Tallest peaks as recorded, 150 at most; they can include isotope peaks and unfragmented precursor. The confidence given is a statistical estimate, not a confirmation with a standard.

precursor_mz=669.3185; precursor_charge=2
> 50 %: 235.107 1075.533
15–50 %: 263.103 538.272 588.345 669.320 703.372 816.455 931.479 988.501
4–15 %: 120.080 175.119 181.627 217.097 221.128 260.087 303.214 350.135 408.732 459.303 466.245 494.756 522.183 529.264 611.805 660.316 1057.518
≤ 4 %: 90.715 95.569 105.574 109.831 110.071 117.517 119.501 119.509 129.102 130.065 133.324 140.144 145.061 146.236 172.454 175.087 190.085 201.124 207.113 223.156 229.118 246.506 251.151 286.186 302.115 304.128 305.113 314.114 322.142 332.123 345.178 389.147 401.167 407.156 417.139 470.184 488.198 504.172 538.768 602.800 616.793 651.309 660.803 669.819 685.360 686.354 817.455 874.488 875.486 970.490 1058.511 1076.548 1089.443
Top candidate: DFSGDIDEGVKR (near certain, 99%)
Elemental formula: C56H88N16O22; Error: -2.6 ppm; Share of listed intensity explained: 88%; Bonds covered: 10 of 11; Observed mass: 1336.622 Da; Cleavage: one end was not made by the enzyme; Order taken from the database: G9-V10
Assigned peaks:
120.08 F immonium
145.06 int(SG)
175.12 y1
201.12 int(DI-CO)
229.12 int(DI)
235.11 a2
260.09 int(SGD)
263.10 b2
286.19 y2-NH3
303.21 y2
322.14 a3
332.12 b3-H2O
350.14 b3
389.15 b4-H2O
401.17 int(GDID)
407.16 b4
408.73 y7++
459.30 y4
466.25 y8++
494.76 y9++
504.17 b5-H2O
522.18 b5
529.26 y10-H2O++
538.27 y10++
538.77 y10++ 13C
588.35 y5
602.80 y11-H2O++
611.81 y11++
660.32 precursor-H2O++
660.80 precursor-NH3++
669.32 precursor++
669.82 precursor++ 13C
685.36 y6-H2O
703.37 y6
816.46 y7
817.46 y7 13C
931.48 y8
970.49 y9-H2O
988.50 y9
1057.52 y10-H2O
1075.53 y10

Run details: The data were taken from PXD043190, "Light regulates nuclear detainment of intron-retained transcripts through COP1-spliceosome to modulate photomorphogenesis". Sample organism: Arabidopsis thaliana. Sample details: genotype: DCS2 overexpression (YFP tag); treatment: immunoprecipitation bait DCS2 (YFP tag). Digestion: trypsin. Mass spectrometer: Orbitrap Fusion. Fragmentation method: HCD.